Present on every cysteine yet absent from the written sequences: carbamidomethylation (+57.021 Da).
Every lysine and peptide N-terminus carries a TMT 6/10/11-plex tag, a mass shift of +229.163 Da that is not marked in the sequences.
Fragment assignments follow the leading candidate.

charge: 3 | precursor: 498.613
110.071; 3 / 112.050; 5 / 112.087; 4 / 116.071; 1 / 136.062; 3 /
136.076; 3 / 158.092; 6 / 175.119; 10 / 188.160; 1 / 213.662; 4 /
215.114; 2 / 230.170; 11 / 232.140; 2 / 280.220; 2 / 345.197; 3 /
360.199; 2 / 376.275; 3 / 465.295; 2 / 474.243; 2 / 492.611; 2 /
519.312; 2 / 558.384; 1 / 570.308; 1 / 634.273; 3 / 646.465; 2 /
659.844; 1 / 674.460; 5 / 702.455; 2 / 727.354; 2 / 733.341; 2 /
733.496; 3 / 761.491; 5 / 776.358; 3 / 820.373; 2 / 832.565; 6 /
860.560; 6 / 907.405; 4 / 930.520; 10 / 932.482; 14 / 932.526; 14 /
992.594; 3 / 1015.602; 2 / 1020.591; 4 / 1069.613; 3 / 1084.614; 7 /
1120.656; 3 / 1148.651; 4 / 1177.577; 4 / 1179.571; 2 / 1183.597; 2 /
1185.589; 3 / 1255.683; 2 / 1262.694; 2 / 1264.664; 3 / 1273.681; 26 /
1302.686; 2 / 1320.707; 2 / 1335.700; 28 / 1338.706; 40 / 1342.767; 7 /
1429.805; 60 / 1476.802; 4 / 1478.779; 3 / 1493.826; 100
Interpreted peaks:
ion	m/z
y1	175.119
y2	232.140
y4	474.243
y5	634.273
y6	733.341
y7	820.373
y8	907.405
b2	674.460
b3	761.491
b4	860.560
b5	1020.591
b6	1148.651
b7	1262.694
y1-NH3	158.092
y2-NH3	215.114
b8-NH3	1302.686
a2	646.465
a3	733.496
a4	832.565
a5	992.594
a6	1120.656
p-H2O+++	492.611
p	1493.826
R-NH3 immonium	112.087
whole tag	230.170
Possible sequences:
* KSSVCQNGR, 0.90
PTMs: only the fixed ones; Calculated mass: 1492.8186 Da; Backbone bonds with an ion: 8 of 8; Protein match: Sortilin (SORT1, Q99523); Protein positions: 647-655; Organism: Homo sapiens

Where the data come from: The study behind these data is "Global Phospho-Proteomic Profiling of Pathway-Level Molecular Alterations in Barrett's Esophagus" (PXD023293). Organism: Homo sapiens. Conditions of this sample: material: esophageal biopsy; multiplexed: Barrett's esophagus, paired adjacent normal and non-Barrett's control biopsies. Digestion enzyme: trypsin. Spectra were acquired on Q Exactive HF-X. Fragment peaks have been charge-reduced to 1+ wherever their charge could be determined.